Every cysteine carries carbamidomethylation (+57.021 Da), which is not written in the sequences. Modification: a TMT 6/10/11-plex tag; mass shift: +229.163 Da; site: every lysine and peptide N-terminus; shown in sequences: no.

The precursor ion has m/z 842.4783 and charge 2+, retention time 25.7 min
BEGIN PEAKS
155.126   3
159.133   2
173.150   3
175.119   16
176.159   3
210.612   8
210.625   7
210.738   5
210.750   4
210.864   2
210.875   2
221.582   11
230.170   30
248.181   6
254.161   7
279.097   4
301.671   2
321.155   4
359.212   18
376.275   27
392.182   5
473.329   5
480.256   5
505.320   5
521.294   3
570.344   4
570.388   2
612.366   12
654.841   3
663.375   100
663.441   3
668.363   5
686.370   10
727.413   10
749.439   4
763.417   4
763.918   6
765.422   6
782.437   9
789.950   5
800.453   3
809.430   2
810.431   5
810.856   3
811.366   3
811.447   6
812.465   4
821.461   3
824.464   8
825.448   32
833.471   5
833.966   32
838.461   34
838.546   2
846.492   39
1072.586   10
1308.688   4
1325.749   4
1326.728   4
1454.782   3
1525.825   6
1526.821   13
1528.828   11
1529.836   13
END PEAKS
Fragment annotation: y1 +K = 376.275, y2 +E = 505.320, y4 +PF = 749.439, y5 +P = 846.492, y7 +PE = 1072.586, y9 +PR = 1325.749, y9++ = 663.375, b1 +E = 359.212, b3 +PR = 612.366, b5 +PE = 838.461, b9 = 1308.688, b9++ = 654.841, p-H2O++ = 833.471, p-NH3++ = 833.966, int PR = 254.161, int PRPE = 480.256, tag ion = 230.170
Rank 1: EPRPEPPFEK
Confidence: firm, 98%
Alternatives: none close
Formula: C72[13C]8H124N16[15N]2O21; Precursor mass error: +1.4 ppm; Matched intensity: 55%; Precursor neutral mass: 1682.942 Da; Order taken from the database: P2-R3, P4-E5, P7-F8

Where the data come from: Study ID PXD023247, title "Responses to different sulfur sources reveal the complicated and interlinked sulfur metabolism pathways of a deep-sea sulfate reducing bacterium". This one is from Oceanidesulfovibrio marinus. Experimental condition: run type: fraction series; strain: CS1; material: cells. Proteolysis was carried out with trypsin. Tandem mass spectra were obtained on Q Exactive Plus by means of HCD fragmentation.